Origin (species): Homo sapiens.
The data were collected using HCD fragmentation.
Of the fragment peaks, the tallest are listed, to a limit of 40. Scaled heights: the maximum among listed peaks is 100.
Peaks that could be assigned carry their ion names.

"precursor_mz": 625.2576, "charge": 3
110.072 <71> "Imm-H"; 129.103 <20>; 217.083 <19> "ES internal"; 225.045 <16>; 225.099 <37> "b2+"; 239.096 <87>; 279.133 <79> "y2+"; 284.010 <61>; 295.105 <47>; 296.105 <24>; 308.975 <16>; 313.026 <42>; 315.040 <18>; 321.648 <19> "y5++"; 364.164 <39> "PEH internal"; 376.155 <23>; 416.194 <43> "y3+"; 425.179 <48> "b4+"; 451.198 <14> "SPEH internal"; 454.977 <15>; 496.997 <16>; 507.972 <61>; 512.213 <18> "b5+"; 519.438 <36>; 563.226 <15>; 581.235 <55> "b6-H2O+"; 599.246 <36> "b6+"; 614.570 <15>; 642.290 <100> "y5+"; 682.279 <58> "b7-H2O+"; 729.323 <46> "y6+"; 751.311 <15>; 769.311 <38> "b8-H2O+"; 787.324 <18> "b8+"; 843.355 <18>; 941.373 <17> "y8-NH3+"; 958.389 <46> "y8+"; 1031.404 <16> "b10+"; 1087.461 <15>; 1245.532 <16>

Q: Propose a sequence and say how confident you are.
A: HSAESSTSEDNSPEHPY
Estimated probability: 0.99
Alternatives: none close